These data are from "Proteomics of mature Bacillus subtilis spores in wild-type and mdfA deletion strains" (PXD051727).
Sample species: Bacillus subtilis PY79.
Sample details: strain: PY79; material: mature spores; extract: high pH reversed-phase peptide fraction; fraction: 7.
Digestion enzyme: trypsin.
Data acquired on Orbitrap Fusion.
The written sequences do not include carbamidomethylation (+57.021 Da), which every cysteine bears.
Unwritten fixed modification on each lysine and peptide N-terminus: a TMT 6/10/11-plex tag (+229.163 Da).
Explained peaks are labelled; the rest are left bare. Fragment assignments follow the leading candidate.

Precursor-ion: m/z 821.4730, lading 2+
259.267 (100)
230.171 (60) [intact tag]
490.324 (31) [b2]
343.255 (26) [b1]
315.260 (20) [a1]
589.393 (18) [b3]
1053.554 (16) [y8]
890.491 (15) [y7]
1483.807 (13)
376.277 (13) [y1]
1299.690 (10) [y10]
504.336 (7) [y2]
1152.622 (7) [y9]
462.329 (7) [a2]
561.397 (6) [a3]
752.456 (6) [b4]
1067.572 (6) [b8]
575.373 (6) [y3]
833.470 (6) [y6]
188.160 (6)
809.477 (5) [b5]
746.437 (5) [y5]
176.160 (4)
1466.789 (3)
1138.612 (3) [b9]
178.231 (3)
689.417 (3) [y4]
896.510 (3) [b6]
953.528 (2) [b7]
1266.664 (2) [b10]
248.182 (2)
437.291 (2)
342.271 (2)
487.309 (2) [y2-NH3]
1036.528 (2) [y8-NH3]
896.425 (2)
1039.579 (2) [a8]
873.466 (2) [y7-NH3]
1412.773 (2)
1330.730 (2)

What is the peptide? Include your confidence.
IFVYGSGNAQK
Reliability: 0.99

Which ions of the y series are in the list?
y1, y2, y3, y4, y5, y6, y7, y8, y9 and y10.

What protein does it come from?
HTH-type transcriptional regulator GlvR (glvR, P54717), residues 116 to 126.

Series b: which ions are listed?
b1, b2, b3, b4, b5, b6, b7, b8, b9 and b10.